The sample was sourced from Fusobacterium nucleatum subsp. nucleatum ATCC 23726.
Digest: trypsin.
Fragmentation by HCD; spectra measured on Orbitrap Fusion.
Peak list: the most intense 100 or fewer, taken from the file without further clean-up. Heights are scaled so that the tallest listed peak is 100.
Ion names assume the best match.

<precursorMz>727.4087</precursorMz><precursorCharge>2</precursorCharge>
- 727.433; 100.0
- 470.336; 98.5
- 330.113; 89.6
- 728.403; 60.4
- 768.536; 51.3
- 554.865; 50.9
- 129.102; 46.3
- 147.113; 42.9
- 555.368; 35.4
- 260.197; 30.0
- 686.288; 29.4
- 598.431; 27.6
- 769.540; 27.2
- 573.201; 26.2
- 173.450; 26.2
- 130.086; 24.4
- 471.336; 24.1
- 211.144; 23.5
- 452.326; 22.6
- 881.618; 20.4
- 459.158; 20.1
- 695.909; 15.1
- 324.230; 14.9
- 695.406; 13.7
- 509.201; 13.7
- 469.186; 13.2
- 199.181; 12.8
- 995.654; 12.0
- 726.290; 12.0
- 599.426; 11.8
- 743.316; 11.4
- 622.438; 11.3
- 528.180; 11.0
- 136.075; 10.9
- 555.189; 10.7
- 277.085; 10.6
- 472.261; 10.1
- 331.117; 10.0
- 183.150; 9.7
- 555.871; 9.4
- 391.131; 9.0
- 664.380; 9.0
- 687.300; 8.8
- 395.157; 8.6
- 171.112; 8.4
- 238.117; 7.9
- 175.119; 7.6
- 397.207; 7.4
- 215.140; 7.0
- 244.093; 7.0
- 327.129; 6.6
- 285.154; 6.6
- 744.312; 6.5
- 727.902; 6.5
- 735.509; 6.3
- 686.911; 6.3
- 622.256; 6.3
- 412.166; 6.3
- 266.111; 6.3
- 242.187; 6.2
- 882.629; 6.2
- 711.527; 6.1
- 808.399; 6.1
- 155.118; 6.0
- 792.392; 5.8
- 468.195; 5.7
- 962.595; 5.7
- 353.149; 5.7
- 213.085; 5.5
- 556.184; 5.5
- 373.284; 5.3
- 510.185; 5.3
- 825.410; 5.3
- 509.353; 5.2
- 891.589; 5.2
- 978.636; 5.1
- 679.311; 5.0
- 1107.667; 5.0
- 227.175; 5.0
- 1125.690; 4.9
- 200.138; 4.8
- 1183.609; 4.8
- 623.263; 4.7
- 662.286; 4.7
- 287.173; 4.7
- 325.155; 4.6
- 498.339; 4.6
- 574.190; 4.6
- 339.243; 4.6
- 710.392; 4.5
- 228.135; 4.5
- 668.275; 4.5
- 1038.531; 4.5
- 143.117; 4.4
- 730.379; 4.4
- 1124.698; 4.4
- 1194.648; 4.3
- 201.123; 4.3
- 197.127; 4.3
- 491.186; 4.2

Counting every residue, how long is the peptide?
It has 13 residues.

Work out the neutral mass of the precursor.
First m/z − 1.00728, then × 2: 1452.803 Da.

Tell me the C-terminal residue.
The residue is lysine (K).

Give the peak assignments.
m/z 147.113: y_1
m/z 260.197: y_2
m/z 373.284: y_3
m/z 470.336: y_4
m/z 598.431: y_5
m/z 711.527: y_6
m/z 768.536: y_7
m/z 881.618: y_8
m/z 995.654: y_9
m/z 498.339: y_9²⁺
m/z 1124.698: y_10
m/z 330.113: b_3
m/z 459.158: b_4
m/z 573.201: b_5
m/z 686.288: b_6
m/z 743.316: b_7
m/z 129.102: y_1-H2O
m/z 130.086: y_1-NH3
m/z 242.187: y_2-H2O
m/z 452.326: y_4-H2O
m/z 978.636: y_9-NH3
m/z 1107.667: y_10-NH3
m/z 395.157: b_4-CH4SO
m/z 509.201: b_5-CH4SO
m/z 555.189: b_5-H2O
m/z 556.184: b_5-NH3
m/z 668.275: b_6-H2O
m/z 679.311: b_7-CH4SO
m/z 792.392: b_8-CH4SO
m/z 143.117: internal-LG-CO
m/z 171.112: internal-LG
m/z 183.150: internal-PL-CO
m/z 199.181: internal-LI-CO
m/z 200.138: internal-NL-CO
m/z 211.144: internal-PL
m/z 227.175: internal-LI
m/z 228.135: internal-NL
m/z 244.093: internal-EN
m/z 277.085: internal-M[+15.9949]E
m/z 324.230: internal-PLI
m/z 339.243: internal-IKP
m/z 391.131: internal-M[+15.9949]EN
m/z 331.117: b_3 iso1
m/z 471.336: y_4 iso1
m/z 769.540: y_7 iso1
m/z 882.629: y_8 iso1

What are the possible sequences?
- [-17.0265]-QAM[+15.9949]ENLGIKPLIK (near certain, 99%)